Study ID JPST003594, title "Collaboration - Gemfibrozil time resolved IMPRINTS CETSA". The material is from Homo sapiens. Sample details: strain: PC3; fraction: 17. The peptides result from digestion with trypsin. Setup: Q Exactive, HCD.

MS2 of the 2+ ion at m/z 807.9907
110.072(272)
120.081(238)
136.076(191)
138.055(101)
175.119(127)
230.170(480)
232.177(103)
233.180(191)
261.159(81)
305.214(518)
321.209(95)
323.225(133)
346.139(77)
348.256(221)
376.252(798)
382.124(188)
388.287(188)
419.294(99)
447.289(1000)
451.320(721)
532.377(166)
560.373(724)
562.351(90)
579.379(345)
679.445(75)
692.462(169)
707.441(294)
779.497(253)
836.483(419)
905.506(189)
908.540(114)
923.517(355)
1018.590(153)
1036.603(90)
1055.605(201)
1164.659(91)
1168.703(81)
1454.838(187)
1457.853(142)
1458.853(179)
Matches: {"[TMTpro]-AAIFESIQK[TMTpro]": 0.65, "[TMTpro]-AALFESIQK[TMTpro]": 0.30}
Leucine and isoleucine cannot be told apart here.
Assigned peaks, assuming the first:
110.072(272) <?>
120.081(238) <imm. F>
136.076(191) <?>
138.055(101) <?>
175.119(127) <?>
230.170(480) <?>
232.177(103) <?>
233.180(191) <?>
261.159(81) <int IF>
305.214(518) <tag ion>
321.209(95) <?>
323.225(133) <?>
346.139(77) <?>
348.256(221) <a1>
376.252(798) <b1>
382.124(188) <?>
388.287(188) <?>
419.294(99) <a2>
447.289(1000) <b2>
451.320(721) <y1>
532.377(166) <a3>
560.373(724) <b3>
562.351(90) <y2-NH3>
579.379(345) <y2>
679.445(75) <a4>
692.462(169) <y3>
707.441(294) <b4>
779.497(253) <y4>
836.483(419) <b5>
905.506(189) <b6-H2O>
908.540(114) <y5>
923.517(355) <b6>
1018.590(153) <b7-H2O>
1036.603(90) <b7>
1055.605(201) <y6>
1164.659(91) <b8>
1168.703(81) <?>
1454.838(187) <?>
1457.853(142) <?>
1458.853(179) <?>